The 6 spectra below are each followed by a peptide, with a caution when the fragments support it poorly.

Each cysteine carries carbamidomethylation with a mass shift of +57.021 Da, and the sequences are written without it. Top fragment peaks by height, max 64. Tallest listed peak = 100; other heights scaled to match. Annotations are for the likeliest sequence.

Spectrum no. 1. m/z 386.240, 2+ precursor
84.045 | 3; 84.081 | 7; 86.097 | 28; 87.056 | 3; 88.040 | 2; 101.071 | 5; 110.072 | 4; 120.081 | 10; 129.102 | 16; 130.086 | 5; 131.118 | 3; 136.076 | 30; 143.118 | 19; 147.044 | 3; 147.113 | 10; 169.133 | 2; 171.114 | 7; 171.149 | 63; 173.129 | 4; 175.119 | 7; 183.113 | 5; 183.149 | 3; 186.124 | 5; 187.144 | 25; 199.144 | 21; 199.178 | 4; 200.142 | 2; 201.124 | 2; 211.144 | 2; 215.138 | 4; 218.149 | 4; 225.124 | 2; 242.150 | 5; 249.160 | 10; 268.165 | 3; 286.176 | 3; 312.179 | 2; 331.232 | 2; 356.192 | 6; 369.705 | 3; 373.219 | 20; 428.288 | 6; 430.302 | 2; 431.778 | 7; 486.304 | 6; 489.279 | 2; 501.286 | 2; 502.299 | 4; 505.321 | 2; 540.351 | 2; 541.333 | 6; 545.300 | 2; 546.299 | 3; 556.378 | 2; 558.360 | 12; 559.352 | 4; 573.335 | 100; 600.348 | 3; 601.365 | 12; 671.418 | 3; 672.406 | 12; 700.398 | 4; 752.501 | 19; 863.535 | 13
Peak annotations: 175.119 [y1], 373.219 [y3], 486.304 [y4], 573.335 [y5], 672.406 [y6], 199.144 [b2], 286.176 [b3], 356.192 [y3-NH3], 268.165 [b3-H2O], 171.149 [a2], 173.129 [internal SL-CO], 183.113 [internal SL-H2O], 183.149 [internal LP-CO], 201.124 [internal SL], 211.144 [internal LP], 86.097 [imm(L/I)]
Peptide: VVSLPTR [98%]
Mods: none; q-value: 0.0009

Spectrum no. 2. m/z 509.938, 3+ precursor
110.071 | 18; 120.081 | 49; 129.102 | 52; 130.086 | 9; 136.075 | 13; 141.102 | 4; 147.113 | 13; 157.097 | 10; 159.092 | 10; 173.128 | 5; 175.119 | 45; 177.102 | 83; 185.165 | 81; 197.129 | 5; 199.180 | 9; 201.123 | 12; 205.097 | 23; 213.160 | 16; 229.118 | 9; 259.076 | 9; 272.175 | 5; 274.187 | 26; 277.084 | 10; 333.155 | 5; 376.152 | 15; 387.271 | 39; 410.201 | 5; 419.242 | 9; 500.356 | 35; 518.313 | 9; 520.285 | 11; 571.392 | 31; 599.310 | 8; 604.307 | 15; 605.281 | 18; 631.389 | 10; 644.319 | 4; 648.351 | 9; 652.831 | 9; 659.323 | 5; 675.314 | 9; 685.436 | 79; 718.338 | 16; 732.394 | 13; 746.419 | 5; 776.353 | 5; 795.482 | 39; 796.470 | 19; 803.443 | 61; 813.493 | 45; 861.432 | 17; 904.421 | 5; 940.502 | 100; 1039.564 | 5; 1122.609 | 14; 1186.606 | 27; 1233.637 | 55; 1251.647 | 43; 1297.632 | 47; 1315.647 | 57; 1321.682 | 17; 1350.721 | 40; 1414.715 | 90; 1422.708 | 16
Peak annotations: 175.119 [y1], 419.242 [y3], 518.313 [y4], 631.389 [y5], 746.419 [y6], 803.443 [y7], 940.502 [y8], 1039.564 [y9], 520.285 [y9^2], 1186.606 [y10], 1315.647 [y11], 1414.715 [y12], 213.160 [b2], 1122.609 [y10-CH4SO], 1251.647 [y11-CH4SO], 1297.632 [y11-H2O], 1350.721 [y12-CH4SO], 185.165 [a2], 376.152 [internal VEM[Oxidation]], 110.071 [imm(H)]
Peptide: IVEM[Oxidation]VHGDIVLMR [99%]
Mods: oxidation on M4; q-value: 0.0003; Protein: Protein ELC-like (ELCL, Q9FFY6); Protein's organism: Arabidopsis thaliana

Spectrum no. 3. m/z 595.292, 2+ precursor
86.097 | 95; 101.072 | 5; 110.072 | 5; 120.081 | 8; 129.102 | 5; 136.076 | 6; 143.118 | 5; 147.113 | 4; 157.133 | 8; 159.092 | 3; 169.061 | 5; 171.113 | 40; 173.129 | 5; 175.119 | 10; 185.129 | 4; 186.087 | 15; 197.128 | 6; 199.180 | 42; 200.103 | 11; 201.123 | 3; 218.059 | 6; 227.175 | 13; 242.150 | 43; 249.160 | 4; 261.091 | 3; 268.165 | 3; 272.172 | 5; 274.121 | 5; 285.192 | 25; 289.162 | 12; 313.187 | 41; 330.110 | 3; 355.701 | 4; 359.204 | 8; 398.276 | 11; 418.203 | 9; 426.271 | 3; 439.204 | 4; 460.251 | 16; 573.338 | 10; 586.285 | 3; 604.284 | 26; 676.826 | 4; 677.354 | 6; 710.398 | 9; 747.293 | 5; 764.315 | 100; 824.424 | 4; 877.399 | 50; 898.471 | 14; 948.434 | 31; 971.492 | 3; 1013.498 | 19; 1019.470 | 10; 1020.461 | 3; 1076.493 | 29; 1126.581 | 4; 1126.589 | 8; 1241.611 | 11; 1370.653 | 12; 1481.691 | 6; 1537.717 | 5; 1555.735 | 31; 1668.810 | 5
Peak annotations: 175.119 [y1], 289.162 [y2], 418.203 [y3], 604.284 [y4], 764.315 [y5], 877.399 [y6], 439.204 [y6^2], 948.434 [y7], 1019.470 [y8], 1076.493 [y9], 171.113 [b2], 242.150 [b3], 313.187 [b4], 426.271 [b5], 747.293 [y5-NH3], 143.118 [a2], 285.192 [a4], 398.276 [a5], 586.285 [precursor-H2O^2], 157.133 [internal AI-CO], 185.129 [internal AI], 200.103 [internal GAA], 274.121 [internal IC], 86.097 [imm(L/I)], 159.092 [imm(W)]
Peptide: LGAAICWENR [75%]; or IGAAICWENR [25%]
The sequence fits with Ile and with Leu.

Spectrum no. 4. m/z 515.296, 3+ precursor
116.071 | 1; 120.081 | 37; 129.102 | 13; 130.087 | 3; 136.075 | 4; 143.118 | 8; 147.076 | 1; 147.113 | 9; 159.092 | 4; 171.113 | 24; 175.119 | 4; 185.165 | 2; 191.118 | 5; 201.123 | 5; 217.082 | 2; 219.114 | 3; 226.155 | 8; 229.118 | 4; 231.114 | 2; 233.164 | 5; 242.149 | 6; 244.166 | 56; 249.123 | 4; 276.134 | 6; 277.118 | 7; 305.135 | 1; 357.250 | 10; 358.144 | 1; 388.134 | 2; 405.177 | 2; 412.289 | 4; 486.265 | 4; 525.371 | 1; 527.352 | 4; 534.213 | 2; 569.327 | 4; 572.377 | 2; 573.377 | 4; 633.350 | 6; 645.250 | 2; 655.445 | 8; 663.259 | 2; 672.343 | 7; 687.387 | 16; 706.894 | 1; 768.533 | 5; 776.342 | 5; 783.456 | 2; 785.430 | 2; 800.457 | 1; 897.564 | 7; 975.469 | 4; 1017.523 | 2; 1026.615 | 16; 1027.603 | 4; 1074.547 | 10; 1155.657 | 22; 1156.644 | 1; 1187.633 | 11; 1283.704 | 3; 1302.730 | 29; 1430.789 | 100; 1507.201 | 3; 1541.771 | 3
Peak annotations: 147.113 [y1], 244.166 [y2], 357.250 [y3], 527.352 [y5], 655.445 [y6], 768.533 [y7], 1026.615 [y9], 1155.657 [y10], 1302.730 [y11], 687.387 [y12^2], 1430.789 [y13], 171.113 [b2], 242.149 [b3], 776.342 [b7], 1017.523 [b9], 1187.633 [b11], 129.102 [y1-H2O], 130.087 [y1-NH3], 226.155 [y2-H2O], 569.327 [y10-H2O^2], 706.894 [y13-H2O^2], 143.118 [a2], 191.118 [internal AF-CO], 219.114 [internal AF], 249.123 [internal FE-CO], 276.134 [internal GAF], 277.118 [internal FE], 388.134 [internal EEE], 405.177 [internal GAFE], 412.289 [internal LKAV], 120.081 [imm(F)]
Peptide: IGAFEEELKAVLPK [99%]
Mods: none; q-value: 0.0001

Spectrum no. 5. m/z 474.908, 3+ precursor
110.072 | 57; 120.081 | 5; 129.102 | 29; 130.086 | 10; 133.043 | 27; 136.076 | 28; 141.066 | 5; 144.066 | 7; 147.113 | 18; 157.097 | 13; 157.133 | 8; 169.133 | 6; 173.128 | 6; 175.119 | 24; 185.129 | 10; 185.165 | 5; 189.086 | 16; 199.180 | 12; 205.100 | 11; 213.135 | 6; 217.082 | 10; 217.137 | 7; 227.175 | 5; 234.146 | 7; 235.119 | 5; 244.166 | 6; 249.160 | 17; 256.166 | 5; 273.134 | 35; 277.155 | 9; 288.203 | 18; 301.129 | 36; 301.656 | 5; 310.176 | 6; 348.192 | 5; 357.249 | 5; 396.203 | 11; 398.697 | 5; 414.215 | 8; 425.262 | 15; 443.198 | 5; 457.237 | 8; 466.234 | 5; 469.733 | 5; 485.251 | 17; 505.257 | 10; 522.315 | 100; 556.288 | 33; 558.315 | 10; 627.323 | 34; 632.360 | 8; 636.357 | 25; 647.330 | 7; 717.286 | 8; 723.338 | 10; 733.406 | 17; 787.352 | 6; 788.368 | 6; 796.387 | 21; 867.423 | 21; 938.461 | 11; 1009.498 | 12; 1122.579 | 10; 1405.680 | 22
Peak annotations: 175.119 [y1], 288.203 [y2], 425.262 [y3], 213.135 [y3^2], 522.315 [y4], 636.357 [y5], 796.387 [y6], 398.697 [y6^2], 867.423 [y7], 938.461 [y8], 469.733 [y8^2], 1009.498 [y9], 505.257 [y9^2], 1122.579 [y10], 301.129 [b2], 414.215 [b3], 485.251 [b4], 556.288 [b5], 627.323 [b6], 787.352 [b7], 396.203 [b3-H2O], 273.134 [a2], 157.133 [internal LA-CO], 185.129 [internal LA], 235.119 [internal PH], 249.160 [internal YL-CO], 256.166 [internal LAA], 277.155 [internal YL], 348.192 [internal YLA], 110.072 [imm(H)], 133.043 [imm(C(cam))], 136.076 [imm(Y)]
Peptide: HYLAAACNPHIR [99%]
Mods: only the fixed ones; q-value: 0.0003

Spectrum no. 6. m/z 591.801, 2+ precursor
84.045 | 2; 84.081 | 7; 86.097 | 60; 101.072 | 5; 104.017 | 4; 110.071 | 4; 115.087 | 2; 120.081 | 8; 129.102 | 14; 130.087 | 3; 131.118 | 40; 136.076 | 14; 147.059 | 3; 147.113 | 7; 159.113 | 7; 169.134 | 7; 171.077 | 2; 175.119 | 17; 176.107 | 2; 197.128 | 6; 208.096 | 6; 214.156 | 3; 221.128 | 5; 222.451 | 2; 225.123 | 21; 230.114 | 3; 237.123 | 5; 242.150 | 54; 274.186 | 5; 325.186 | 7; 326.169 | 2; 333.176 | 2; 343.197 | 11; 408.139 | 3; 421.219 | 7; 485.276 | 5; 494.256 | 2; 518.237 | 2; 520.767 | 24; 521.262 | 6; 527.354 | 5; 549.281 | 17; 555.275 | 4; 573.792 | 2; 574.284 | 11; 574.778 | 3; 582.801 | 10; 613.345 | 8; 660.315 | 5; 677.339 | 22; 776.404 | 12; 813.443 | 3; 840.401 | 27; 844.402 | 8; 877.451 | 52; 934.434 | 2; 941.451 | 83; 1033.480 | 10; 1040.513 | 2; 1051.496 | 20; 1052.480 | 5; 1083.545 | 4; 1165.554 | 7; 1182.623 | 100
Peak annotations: 175.119 [y1], 274.186 [y2], 421.219 [y3], 549.281 [y4], 677.339 [y5], 840.401 [y6], 941.451 [y7], 242.150 [b2], 343.197 [b3], 660.315 [y5-NH3], 776.404 [y6-CH4SO], 877.451 [y7-CH4SO], 1051.496 [y8-H2O], 1052.480 [y8-NH3], 225.123 [b2-NH3], 325.186 [b3-H2O], 326.169 [b3-NH3], 214.156 [a2], 230.114 [internal QT], 84.045 [imm(Q-NH3)], 86.097 [imm(L/I)], 101.072 [imm(Q)], 136.076 [imm(Y)]
Peptide: LQTYQQM[Oxidation]VR [99%]
Mods: oxidation on M7; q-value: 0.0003

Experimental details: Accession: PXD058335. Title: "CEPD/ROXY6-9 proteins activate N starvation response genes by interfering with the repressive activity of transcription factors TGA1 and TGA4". Sample from Arabidopsis thaliana. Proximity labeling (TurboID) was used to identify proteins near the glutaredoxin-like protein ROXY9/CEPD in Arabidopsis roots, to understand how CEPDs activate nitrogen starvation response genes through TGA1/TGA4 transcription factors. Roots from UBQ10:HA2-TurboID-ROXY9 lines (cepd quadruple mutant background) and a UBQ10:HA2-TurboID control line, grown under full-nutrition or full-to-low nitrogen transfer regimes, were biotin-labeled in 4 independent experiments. enzyme=trypsin. Data were collected on Q Exactive HF. Multiply charged fragments may be listed at their singly charged m/z, since the data were charge-deconvoluted.